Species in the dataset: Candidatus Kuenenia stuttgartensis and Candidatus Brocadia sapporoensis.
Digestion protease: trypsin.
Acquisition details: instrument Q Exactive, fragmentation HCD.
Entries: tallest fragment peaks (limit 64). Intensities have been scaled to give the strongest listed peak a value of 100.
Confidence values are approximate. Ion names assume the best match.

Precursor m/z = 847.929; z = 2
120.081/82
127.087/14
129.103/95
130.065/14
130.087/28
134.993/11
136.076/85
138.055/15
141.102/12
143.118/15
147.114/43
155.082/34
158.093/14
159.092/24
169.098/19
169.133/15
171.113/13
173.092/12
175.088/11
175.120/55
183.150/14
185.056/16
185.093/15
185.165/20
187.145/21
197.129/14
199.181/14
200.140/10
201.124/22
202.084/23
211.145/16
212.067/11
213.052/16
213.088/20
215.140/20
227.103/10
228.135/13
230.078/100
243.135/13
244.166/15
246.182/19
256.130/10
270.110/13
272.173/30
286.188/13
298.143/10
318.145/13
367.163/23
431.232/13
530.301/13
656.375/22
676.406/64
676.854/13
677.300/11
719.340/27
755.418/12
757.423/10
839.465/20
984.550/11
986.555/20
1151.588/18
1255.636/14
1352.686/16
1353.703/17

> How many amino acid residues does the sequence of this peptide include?
Length: 15 residues.

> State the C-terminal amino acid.
Lysine [K].

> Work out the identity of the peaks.
147.11 y1 +K, 246.18 y2 +V, 676.41 y6, 839.47 y7 +Y, 1255.64 y11, 1352.69 y12 +P, 676.85 y12++, 230.08 b2 +DN, 129.10 y1-H2O, 130.09 y1-NH3, 212.07 b2-H2O, 213.05 b2-NH3, 202.08 a2, 270.11 int GPD, 318.15 int YPG, 367.16 int PGPD, 431.23 int PGYL, 530.30 int PGYLV, 677.30 int PGPDFY, 120.08 F immonium, 136.08 Y immonium

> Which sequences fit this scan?
DNIPGPDFYPGYLVK
Certainty: confident
Not ruled out: nothing close

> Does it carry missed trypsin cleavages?
Zero.

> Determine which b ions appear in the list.
b2.

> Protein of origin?
Hydrazine synthase subunit alpha (kuste2861, Q1Q0T2, Kuenenia stuttgartiensis), residues 795 to 809.

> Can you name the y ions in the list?
y1, y2, y6, y7, y11 and y12.